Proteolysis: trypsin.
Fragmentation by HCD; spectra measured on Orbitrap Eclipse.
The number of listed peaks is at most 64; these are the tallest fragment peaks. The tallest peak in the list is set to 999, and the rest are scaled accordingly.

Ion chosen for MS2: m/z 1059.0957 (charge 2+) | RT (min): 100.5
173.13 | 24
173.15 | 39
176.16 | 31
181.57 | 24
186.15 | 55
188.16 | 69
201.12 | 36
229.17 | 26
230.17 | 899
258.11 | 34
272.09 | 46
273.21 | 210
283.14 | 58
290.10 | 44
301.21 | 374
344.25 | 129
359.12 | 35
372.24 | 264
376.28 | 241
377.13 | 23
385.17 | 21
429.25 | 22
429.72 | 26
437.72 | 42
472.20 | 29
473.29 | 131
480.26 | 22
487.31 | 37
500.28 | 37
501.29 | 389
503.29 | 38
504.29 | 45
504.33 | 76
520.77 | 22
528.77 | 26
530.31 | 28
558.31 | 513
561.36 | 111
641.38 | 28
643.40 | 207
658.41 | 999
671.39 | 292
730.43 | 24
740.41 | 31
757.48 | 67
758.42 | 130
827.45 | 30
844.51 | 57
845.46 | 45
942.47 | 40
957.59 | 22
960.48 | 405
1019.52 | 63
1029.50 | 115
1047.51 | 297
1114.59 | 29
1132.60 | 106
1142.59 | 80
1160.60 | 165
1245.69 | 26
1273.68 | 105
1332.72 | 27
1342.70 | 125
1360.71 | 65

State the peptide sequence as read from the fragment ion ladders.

The precursor sits at m/z 1059.0957 with charge 2+, so the neutral mass is 2116.177 Da.

y ions: C-terminus first, starting mass water plus a proton (19.018):
y1 376.28: +357.26 = K(+229.16)
y2 504.33: +128.05 = Q
y3 561.36: +57.03 = G
y4 658.41: +97.05 = P
y5 757.48: +99.07 = V
y6 844.51: +87.03 = S
y7 957.59: +113.08 = L/I
From the last y ion to the intact peptide (MH+): 1159.59 = a gap (residues unknown)

b series, N-terminal residue first, counted from a proton (1.007):
b1 301.21: +300.20 = A with the terminal +229.16
b2 372.24: +71.03 = A
b3 501.29: +129.05 = E
b4 558.31: +57.02 = G
b5 671.39: +113.08 = L/I
b6 758.42: +87.03 = S
b7 845.46: +87.04 = S
b8 960.48: +115.02 = D
b9 1047.51: +87.03 = S
b10 1160.60: +113.09 = L/I
b11 1273.68: +113.08 = L/I
b12 1360.71: +87.03 = S

The peptide in the match is (+229.16)-AAEGISSDSLLSVPGQK(+229.16), at 2116.178 Da by calculation. These steps cannot tell L from I.

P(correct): 99%
Matched peaks: 658.41 is y4; 230.17 is cleaved tag; 558.31 is b4; 960.48 is b8; 501.29 is b3; 301.21 is b1; 1047.51 is b9; 671.39 is b5; 372.24 is b2; 376.28 is y1; 273.21 is a1; 643.40 is a5; 1160.60 is b10; 473.29 is a3; 758.42 is b6; 344.25 is a2; 1342.70 is b12-H2O; 1029.50 is b9-H2O; 561.36 is y3; 1132.60 is a10; 1273.68 is b11; 1142.59 is b10-H2O; 504.33 is y2; 757.48 is y5; 1360.71 is b12; 1019.52 is a9; 283.14 is int PGQ; 844.51 is y6; 272.09 is int SSD-H2O; 845.46 is b7; 290.10 is int SSD; 942.47 is b8-H2O; 487.31 is y2-NH3; 201.12 is int IS; 258.11 is int AEG; 740.41 is b6-H2O; 827.45 is b7-H2O; 530.31 is a4; 641.38 is y4-NH3; 1332.72 is a12; 1245.69 is a11; 173.13 is int IS-CO; 730.43 is a6; 377.13 is int SSDS; 957.59 is y7